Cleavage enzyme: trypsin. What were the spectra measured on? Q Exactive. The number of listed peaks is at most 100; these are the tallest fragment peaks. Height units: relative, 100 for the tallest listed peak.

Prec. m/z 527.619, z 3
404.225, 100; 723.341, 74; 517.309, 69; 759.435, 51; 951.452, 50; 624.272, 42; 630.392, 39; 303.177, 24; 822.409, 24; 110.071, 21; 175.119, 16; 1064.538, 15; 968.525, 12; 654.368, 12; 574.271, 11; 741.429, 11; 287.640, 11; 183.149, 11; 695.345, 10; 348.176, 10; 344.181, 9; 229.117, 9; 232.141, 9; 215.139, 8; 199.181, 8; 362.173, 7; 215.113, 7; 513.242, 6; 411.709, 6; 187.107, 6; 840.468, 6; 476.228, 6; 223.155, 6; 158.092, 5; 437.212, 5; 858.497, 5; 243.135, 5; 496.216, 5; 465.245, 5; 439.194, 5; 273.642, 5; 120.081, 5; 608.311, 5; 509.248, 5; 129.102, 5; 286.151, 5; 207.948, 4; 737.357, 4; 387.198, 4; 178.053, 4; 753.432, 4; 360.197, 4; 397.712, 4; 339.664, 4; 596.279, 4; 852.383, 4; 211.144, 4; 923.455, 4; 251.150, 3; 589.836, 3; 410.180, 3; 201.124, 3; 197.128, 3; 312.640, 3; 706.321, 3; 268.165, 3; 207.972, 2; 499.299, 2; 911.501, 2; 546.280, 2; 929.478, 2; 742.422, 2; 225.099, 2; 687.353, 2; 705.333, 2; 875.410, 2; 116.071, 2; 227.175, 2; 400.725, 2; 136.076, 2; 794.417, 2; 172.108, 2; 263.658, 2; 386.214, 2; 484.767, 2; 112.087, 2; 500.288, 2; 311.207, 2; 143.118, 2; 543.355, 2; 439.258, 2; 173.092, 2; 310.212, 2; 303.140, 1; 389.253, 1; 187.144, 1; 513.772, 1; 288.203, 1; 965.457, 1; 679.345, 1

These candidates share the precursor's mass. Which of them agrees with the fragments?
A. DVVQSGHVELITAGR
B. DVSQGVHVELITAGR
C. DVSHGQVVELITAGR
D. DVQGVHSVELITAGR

Choice C (DVSHGQVVELITAGR). Per candidate, the matched b and y ions number 15 for A, 15 for B, 19 for C and 15 for D.

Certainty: near certain
Fragment assignments:
m/z 110.071: H immonium
m/z 112.087: R-NH3 immonium
m/z 158.092: y1-NH3
m/z 173.092: internal TA
m/z 175.119: y1
m/z 187.107: a2
m/z 187.144: internal IT-CO
m/z 197.128: internal IT-H2O
m/z 199.181: internal LI-CO
m/z 201.124: internal VE-CO
m/z 215.113: y2-NH3
m/z 215.139: internal IT
m/z 225.099: internal SH
m/z 227.175: internal LI
m/z 229.117: internal VE
m/z 232.141: y2
m/z 243.135: internal EL
m/z 286.151: y3-NH3
m/z 303.177: y3
m/z 312.640: b6^2+
m/z 362.173: b7^2+
m/z 386.214: y4-H2O
m/z 387.198: y4-NH3
m/z 404.225: y4
m/z 410.180: internal SHGQ
m/z 411.709: b8^2+
m/z 439.194: b4
m/z 476.228: b9^2+
m/z 496.216: b5
m/z 499.299: y5-H2O
m/z 517.309: y5
m/z 596.279: a6
m/z 624.272: b6
m/z 630.392: y6
m/z 695.345: a7
m/z 705.333: b7-H2O
m/z 706.321: b7-NH3
m/z 723.341: b7
m/z 741.429: y7-H2O
m/z 759.435: y7
m/z 794.417: a8
m/z 822.409: b8
m/z 858.497: y8
m/z 923.455: a9
m/z 951.452: b9
m/z 1064.538: b10
Apparently also in the isolation window: HIDAHLLEPIGASVGAHTIR (4+), giving b2 251.150, y2 288.203, y3 389.253, b4 437.212, b5 574.271, y6 654.368, b6 687.353, y7 753.432, y8 840.468, y9 911.501, b8 929.478, y10 968.525